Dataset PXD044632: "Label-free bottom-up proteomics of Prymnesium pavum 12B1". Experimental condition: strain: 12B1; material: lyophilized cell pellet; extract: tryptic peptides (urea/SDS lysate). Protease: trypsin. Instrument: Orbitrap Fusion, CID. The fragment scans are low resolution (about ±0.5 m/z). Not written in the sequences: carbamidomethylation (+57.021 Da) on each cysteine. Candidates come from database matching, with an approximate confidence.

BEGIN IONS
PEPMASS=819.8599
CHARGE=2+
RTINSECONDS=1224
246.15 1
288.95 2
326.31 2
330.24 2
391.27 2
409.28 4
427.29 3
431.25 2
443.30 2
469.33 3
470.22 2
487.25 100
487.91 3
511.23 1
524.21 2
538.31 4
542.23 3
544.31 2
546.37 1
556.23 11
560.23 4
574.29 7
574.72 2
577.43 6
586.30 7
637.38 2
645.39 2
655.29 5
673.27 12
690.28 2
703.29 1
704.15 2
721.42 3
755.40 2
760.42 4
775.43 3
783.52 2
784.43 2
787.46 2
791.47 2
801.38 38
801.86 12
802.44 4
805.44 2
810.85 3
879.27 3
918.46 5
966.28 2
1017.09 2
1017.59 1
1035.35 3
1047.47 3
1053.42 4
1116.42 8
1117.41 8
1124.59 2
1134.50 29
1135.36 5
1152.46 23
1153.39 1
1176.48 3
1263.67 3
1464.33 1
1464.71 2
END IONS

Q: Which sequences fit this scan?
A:
- SNSSSEETGSSVPSQR (99%)

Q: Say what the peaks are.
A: 409.28 (y8++) | 469.33 (y4-H2O) | 487.25 (y4) | 574.29 (b6-H2O) | 586.30 (y5) | 655.29 (y6-H2O) | 673.27 (y6) | 703.29 (b7-H2O) | 760.42 (y7) | 810.85 (precursor-H2O++) | 879.27 (b9) | 918.46 (y9) | 1035.35 (b11-H2O) | 1047.47 (y10) | 1053.42 (b11) | 1134.50 (b12-H2O) | 1152.46 (b12) | 1153.39 (b12 isotope) | 1176.48 (y11) | 1263.67 (y12)

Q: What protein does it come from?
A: Protein kinase domain-containing protein (AB1Y20_021331, A0AB34JIE0), residues 321 to 336.

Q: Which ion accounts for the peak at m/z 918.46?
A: The ion at m/z 918.46 is y9, corresponding to the last 9 residues (TGSSVPSQR), charge 1+.

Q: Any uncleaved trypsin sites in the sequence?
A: Missed cleavages: none.